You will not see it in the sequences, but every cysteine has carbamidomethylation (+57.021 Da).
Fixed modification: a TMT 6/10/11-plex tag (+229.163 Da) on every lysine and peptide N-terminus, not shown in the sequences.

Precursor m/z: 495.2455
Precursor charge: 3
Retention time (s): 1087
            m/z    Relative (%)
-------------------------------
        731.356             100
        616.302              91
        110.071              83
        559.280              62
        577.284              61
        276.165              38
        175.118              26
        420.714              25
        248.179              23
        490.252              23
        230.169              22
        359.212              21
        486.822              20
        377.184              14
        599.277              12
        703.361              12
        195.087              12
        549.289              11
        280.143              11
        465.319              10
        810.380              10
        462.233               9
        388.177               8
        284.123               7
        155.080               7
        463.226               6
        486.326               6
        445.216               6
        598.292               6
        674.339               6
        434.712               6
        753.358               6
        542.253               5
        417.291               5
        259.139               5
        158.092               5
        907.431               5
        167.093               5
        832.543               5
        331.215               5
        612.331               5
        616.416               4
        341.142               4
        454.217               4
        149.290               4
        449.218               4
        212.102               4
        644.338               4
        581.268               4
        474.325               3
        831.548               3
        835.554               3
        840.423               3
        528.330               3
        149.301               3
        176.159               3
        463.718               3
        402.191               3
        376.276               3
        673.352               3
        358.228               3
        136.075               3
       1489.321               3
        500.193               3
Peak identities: y1 +R = 175.118, y2 +T = 276.165, y4 +GE = 462.233, y5 +P = 559.280, y5++ = 280.143, y6 +G = 616.302, y7 +H = 753.358, y7++ = 377.184, y8 +G = 810.380, y9 +P = 907.431, y9++ = 454.217, b1 +E = 359.212, b2 +M = 490.252, b3 +S = 577.284, b4 +P = 674.339, b5 +G = 731.356, b6++ +H = 434.712, b7++ +G = 463.226, y1-NH3 = 158.092, y2-NH3 = 259.139, y3-NH3 = 388.177, y5-NH3 = 542.253, y6-H2O = 598.292, y6-NH3 = 599.277, y9-H2O++ = 445.216, a1 = 331.215, a3 = 549.289, a5 = 703.361, int. PG = 155.080, int. GH-CO = 167.093, int. GH = 195.087, int. GPG = 212.102, int. PGE = 284.123, int. GPGE = 341.142, immonium H = 110.071, whole tag = 230.169
Hits:
- EMSPGHGPGETR, 0.99
Calculated monoisotopic mass: 1482.7088 Da
Mass error: +3.9 ppm
Bond coverage: 10 of 11
Protein: Band 4.1-like protein 2 (Epb41l2, O70318)
Residues the ladder does not order: G9-E10

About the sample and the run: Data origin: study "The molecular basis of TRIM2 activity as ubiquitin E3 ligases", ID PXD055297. Species in the dataset: Homo sapiens and Mus musculus. Sample conditions: method: TMT isobaric labelling, high pH reversed-phase fractionation, nanoLC-MS/MS DDA; fraction: fraction 3. Proteolysis: trypsin. MS2 fragmentation method: HCD.